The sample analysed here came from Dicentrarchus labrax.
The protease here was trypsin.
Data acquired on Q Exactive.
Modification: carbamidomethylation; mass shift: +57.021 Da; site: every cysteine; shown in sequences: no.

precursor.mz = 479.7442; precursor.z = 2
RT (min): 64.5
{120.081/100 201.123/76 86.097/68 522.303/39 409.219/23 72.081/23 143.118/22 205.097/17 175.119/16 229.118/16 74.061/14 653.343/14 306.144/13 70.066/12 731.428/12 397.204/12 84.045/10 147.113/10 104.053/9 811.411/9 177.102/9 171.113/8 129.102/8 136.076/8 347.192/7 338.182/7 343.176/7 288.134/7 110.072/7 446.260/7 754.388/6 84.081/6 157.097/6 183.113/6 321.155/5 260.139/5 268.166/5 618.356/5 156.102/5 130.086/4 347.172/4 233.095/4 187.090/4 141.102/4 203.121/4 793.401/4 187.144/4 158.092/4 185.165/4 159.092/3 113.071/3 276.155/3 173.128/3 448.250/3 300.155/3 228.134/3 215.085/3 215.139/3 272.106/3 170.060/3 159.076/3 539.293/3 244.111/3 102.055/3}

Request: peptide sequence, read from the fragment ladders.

The neutral mass calculated from the precursor m/z 479.7442 and charge 2+ is 957.474 Da.

In the y series, reading runs from the C-terminus and begins at water plus a proton (19.018):
y1 175.119: +156.101 = R
y2 338.182: +163.063 = Y
y3 409.219: +71.037 = A
y4 522.303: +113.084 = L/I
y5 653.343: +131.040 = M
y6 754.388: +101.045 = T
y7 811.411: +57.023 = G
Subtracting the last y ion from MH+: 147.07 = F

Take a proton (1.007) as the start and read the b series from the N-terminus:
b2 205.097: +204.090 = a gap that could be F + G
b3 306.144: +101.047 = T

The spectrum matches FGTMLAYR, whose calculated mass is 957.474 Da. The mass differences alone cannot distinguish L from I.

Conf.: 99%
Peak annotations: 74.061 [T immonium], 86.097 [L/I immonium], 104.053 [M immonium], 120.081 [F immonium], 136.076 [Y immonium], 158.092 [y1-NH3+], 159.076 [GT internal], 175.119 [y1+], 177.102 [a2+], 205.097 [b2+], 215.085 [TM-H2O internal], 233.095 [TM internal], 288.134 [b3-H2O+], 306.144 [b3+], 321.155 [y2-NH3+], 338.182 [y2+], 397.204 [y7-H2O++], 409.219 [y3+], 522.303 [y4+], 653.343 [y5+], 754.388 [y6+], 793.401 [y7-H2O+], 811.411 [y7+]